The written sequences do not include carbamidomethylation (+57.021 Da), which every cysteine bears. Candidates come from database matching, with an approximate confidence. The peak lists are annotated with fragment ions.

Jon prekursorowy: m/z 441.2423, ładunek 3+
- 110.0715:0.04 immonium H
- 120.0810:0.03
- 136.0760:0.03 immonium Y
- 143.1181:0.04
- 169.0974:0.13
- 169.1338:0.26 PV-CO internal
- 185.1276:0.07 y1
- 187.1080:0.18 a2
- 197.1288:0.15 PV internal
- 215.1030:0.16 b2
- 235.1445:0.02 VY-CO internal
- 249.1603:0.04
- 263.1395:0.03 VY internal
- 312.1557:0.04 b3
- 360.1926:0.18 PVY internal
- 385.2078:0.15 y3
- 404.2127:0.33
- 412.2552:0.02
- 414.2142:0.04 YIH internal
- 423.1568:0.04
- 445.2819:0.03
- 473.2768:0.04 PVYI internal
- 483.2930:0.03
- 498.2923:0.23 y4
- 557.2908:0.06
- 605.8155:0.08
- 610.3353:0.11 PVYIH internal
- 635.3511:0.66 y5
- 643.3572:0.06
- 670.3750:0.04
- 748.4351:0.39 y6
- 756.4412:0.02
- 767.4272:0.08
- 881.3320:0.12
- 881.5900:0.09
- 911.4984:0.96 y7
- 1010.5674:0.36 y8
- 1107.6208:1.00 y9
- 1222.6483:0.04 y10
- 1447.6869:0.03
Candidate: VDPVYIHLAER[Label:13C(6)15N(4)]
Certainty: very strong, 99%
Chemical formula: C54[13C]6H94N12[15N]4O17
Calculated mass: 1320.7066 Da
Error: -1.1 ppm
Share of listed intensity explained: 80%
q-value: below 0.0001
Protein's organism: Homo sapiens

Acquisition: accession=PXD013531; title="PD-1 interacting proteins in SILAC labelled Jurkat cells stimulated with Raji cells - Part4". In terms of species, the sample is from Homo sapiens. Sample conditions: strain: Jurkat T cells with heavy-labelled Raji B cells; material: PD-1-OST affinity-purified complexes from cell lysate; extract: Strep-Tactin affinity purification. The peptides come from proteins digested with trypsin. The instrument was Orbitrap Fusion Lumos. Fragment peaks have been charge-reduced to 1+ wherever their charge could be determined.